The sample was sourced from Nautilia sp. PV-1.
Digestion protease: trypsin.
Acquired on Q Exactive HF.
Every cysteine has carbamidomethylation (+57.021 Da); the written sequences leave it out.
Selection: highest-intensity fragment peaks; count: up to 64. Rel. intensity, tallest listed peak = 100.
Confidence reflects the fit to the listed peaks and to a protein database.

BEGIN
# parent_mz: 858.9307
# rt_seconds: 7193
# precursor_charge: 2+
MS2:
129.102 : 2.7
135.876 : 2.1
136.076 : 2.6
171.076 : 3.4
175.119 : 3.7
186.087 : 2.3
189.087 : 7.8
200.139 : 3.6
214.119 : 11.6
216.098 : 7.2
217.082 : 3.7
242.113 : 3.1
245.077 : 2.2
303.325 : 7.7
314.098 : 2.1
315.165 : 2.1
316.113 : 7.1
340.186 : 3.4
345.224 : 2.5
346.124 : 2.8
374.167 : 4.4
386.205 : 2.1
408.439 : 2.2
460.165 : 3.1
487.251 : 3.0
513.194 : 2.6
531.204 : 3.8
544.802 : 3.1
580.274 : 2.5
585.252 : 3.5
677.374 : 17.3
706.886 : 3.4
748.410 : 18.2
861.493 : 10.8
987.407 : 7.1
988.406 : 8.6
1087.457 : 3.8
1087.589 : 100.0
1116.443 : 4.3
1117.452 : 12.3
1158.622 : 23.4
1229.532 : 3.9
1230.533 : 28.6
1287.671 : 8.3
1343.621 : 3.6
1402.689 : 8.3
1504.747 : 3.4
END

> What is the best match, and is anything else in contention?
VNTDEAPEIAGQFGIR
Confidence in the match: 99%
Could also be: none

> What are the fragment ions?
175.119 [y(1)], 186.087 [internal GQ], 189.087 [internal TD-CO], 214.119 [b(2)], 216.098 [internal NT], 217.082 [internal TD], 245.077 [internal DE], 315.165 [b(3)], 316.113 [internal DEA], 340.186 [internal PEI], 345.224 [y(3)], 346.124 [internal TDE], 460.165 [internal NTDE], 677.374 [y(6)], 748.410 [y(7)], 861.493 [y(8)], 1087.589 [y(10)], 1158.622 [y(11)], 1287.671 [y(12)], 1402.689 [y(13)]

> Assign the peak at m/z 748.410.
m/z 748.410 corresponds to y(7), i.e. the last 7 residues (AGQFGIR), charge 1+.

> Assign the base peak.
The signal at m/z 1087.589 is annotated y(10): the last 10 residues (PEIAGQFGIR), charge 1+.